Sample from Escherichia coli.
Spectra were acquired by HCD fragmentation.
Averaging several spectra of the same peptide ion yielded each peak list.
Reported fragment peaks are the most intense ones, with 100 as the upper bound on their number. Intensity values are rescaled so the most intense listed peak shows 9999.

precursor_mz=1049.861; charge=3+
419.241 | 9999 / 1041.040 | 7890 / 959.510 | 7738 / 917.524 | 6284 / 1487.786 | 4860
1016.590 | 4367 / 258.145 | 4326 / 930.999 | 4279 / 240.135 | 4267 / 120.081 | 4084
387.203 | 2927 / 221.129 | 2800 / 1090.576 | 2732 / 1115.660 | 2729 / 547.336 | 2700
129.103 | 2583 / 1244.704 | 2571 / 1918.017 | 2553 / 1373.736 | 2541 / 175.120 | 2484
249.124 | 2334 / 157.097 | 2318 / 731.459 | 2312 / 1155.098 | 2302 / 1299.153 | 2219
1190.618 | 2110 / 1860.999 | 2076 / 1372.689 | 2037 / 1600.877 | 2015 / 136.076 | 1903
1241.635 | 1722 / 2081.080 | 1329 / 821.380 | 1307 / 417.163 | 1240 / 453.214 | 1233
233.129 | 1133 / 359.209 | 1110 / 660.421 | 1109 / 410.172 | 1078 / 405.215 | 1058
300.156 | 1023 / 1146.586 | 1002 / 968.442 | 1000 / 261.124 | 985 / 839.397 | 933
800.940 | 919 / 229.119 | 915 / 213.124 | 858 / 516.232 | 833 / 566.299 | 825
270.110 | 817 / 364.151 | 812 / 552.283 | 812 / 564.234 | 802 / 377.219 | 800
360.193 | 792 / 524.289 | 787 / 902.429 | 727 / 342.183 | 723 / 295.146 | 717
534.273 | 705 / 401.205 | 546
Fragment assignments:
| m/z | ion |
|---|---|
| 175.12 | y1 +R |
| 419.24 | y3 +PF |
| 547.34 | y4 +K |
| 660.42 | y5 +L |
| 731.46 | y6 +A |
| 917.52 | y8 +GE |
| 1016.59 | y9 +V |
| 1115.66 | y10 +V |
| 1244.70 | y11 +E |
| 1373.74 | y12 +E |
| 1487.79 | y13 +N |
| 1600.88 | y14 +L |
| 800.94 | y14^2+ |
| 1861.00 | y16 +PY |
| 931.00 | y16^2+ |
| 1918.02 | y17 +G |
| 959.51 | y17^2+ |
| 2081.08 | y18 +Y |
| 1041.04 | y18^2+ |
| 1090.58 | y19^2+ +V |
| 1155.10 | y20^2+ +E |
| 1190.62 | y21^2+ +A |
| 157.10 | b2 +GV |
| 258.15 | b3 +T |
| 405.22 | b4 +F |
| 552.28 | b5 +F |
| 839.40 | b8 +DTA |
| 968.44 | b9 +E |
| 1146.59 | y20-17^2+ |
| 240.14 | b3-18 |
| 387.20 | b4-18 |
| 534.27 | b5-18 |
| 821.38 | b8-18 |
| 129.10 | a2 |
| 377.22 | a4 |
| 524.29 | a5 |
| 221.13 | int(TF-28) |
| 229.12 | int(EV) |
| 233.13 | int(PY-28) |
| 249.12 | int(TF) |
| 261.12 | int(PY) |
| 295.15 | int(FF) |
| 300.16 | int(AEV) |
| 364.15 | int(FDT) |
| 401.21 | int(TAEV) |
| 410.17 | int(FFD) |
| 417.16 | int(DTAE) |
| 120.08 | imm. F |
| 136.08 | imm. Y |
Leading candidate: GVTFFDTAEVYGPYLNEEVVGEALKPFR - 0.99
Formula: C147H215N33O44
Monoisotopic mass: 3146.5601 Da
Explained intensity: 89%